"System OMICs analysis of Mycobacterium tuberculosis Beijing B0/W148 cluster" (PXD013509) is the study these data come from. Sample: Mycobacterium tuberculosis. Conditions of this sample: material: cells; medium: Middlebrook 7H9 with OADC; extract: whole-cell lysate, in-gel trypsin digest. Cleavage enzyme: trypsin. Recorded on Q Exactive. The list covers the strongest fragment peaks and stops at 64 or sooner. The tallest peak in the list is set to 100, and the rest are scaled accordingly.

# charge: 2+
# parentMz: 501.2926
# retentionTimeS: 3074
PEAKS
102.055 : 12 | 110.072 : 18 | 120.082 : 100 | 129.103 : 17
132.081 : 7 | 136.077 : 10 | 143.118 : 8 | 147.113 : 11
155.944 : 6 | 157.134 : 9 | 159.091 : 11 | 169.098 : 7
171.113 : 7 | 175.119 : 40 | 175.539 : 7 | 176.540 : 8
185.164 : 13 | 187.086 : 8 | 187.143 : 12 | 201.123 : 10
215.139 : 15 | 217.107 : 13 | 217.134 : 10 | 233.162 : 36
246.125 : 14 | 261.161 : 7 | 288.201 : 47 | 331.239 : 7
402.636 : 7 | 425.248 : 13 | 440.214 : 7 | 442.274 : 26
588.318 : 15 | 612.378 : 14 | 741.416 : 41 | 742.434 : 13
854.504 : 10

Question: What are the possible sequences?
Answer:
1) FLEGLPGLR 99%

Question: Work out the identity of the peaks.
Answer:
102.055	Imm-E
120.082	Imm-F
143.118	int. GL-CO
171.113	int. GL
175.119	y1
233.162	a2
261.161	b2
288.201	y2
425.248	y4-NH3
442.274	y4
612.378	y6
741.416	y7
854.504	y8

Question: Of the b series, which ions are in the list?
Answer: b2.

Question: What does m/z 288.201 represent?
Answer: m/z: 288.201 | Ion: y2 | Description: the last 2 residues (LR), charge 1+